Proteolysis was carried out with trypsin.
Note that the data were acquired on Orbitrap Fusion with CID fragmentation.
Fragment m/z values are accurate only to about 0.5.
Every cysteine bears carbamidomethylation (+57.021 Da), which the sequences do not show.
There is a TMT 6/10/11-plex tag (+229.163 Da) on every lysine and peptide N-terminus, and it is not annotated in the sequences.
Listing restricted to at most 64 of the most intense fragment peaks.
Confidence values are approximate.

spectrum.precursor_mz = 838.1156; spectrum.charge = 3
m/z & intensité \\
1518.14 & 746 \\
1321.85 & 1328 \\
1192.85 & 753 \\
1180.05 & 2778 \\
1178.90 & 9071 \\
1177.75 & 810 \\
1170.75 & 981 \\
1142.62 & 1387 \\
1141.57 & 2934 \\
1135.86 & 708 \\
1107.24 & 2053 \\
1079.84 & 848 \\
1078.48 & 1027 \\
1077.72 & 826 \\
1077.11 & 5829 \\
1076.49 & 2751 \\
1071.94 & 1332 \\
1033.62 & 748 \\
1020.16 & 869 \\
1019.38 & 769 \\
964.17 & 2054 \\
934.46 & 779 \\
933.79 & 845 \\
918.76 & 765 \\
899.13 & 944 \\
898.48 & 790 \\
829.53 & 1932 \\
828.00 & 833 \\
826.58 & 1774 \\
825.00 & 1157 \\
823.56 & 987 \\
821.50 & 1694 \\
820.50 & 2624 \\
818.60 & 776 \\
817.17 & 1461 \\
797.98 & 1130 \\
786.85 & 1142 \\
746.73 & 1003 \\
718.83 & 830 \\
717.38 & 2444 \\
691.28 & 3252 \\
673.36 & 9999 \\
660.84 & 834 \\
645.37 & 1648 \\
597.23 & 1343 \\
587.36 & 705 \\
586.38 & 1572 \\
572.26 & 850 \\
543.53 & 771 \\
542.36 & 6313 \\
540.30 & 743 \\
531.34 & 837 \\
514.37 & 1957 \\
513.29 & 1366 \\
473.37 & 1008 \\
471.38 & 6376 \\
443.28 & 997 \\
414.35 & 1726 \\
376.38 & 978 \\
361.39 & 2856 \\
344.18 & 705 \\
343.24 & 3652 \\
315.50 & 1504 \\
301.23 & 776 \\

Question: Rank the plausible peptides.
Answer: {"AATLMGCSGIELFVKDEGR": "99%"}

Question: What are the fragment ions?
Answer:
- 301.23: b1
- 343.24: y3-H2O
- 361.39: y3
- 473.37: b3
- 586.38: b4
- 660.84: b11++
- 717.38: b5 or b12++
- 746.73: y11++
- 898.48: y14++
- 934.46: b7
- 964.17: y15++
- 1019.38: b15++
- 1076.49: b16++
- 1078.48: b9
- 1079.84: y7
- 1141.57: b17++
- 1192.85: y8
- 1321.85: y9

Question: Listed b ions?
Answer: b1, b3, b4, b7, b9, b11, b15, b16 and b17.

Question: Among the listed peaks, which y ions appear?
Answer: y3, y7, y8, y9, y11, y14 and y15.

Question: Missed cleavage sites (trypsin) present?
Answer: 1 missed, following K15.